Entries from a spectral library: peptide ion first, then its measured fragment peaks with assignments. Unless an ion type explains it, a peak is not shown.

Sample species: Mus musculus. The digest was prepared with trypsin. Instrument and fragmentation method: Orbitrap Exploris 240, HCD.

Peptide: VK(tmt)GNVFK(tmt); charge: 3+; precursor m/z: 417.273
120.0806 : 1.00 "immonium F"
230.1697 : 0.27 "cleaved tag"
376.2753 : 0.45 "y1"
457.3330 : 0.05 "b2"
523.3438 : 0.28 "y2"
622.4120 : 0.04 "y3"
628.3970 : 0.10 "b4"
Reliability: high, 95%